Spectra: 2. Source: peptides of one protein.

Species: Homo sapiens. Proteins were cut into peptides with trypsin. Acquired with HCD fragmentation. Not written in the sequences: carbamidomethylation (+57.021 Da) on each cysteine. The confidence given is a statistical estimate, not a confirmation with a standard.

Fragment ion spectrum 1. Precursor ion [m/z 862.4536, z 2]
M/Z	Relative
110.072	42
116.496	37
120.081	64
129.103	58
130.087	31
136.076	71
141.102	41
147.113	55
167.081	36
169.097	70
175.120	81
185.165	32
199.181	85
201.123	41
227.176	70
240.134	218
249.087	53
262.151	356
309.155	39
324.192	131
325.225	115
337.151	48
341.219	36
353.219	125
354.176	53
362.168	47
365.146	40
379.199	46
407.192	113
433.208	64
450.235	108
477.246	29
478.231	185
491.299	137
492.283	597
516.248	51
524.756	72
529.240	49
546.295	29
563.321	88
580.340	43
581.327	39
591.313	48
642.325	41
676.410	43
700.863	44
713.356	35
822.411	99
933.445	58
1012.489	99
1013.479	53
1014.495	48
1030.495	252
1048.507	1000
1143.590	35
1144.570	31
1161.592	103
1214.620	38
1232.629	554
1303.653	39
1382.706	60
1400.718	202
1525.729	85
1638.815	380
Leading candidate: ILN[-17.0265]PAAIPEGQFIDSR
Match probability: 90%
Assignments:
175.120  y1
262.151  y2
822.411  y7
1048.507  y9
524.756  y9++
1161.592  y10
1232.629  y11
1400.718  y13
700.863  y13++
227.176  b2
324.192  b3
492.283  b5
563.321  b6
676.410  b7
933.445  y8-H2O
1030.495  y9-H2O
516.248  y9-NH3++
1143.590  y10-H2O
1144.570  y10-NH3
1214.620  y11-H2O
1382.706  y13-H2O
546.295  b6-NH3
199.181  a2
141.102  internal PA-CO
169.097  internal PA
240.134  internal PAA
337.151  internal N[-17.0265]PAA
353.219  internal PAAI
379.199  internal LN[-17.0265]PA
120.081  imm F

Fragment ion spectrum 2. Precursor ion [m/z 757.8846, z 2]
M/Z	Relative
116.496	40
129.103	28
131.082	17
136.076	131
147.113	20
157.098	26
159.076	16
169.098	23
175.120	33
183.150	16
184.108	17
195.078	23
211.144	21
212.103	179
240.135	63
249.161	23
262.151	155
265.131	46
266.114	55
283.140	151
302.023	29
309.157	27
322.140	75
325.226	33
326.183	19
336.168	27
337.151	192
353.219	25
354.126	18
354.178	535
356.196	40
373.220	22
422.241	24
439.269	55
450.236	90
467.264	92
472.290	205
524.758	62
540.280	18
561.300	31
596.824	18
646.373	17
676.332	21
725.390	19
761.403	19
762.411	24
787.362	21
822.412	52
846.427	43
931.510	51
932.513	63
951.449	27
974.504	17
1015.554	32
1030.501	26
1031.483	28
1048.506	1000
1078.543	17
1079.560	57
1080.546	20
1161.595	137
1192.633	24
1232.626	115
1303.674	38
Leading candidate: NPAAIPEGQFIDSR
Match probability: 99%
Assignments:
175.120  y1
262.151  y2
822.412  y7
951.449  y8
1048.506  y9
524.758  y9++
1161.595  y10
1232.626  y11
1303.674  y12
212.103  b2
283.140  b3
354.178  b4
467.264  b5
1030.501  y9-H2O
1031.483  y9-NH3
195.078  b2-NH3
265.131  b3-H2O
266.114  b3-NH3
336.168  b4-H2O
337.151  b4-NH3
450.236  b5-NH3
676.332  b7-NH3
184.108  a2
326.183  a4
439.269  a5
169.098  internal PA
183.150  internal IP-CO
211.144  internal IP
240.135  internal PAA
353.219  internal PAAI

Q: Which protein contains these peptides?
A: Myosin-7 (MYH7, P12883).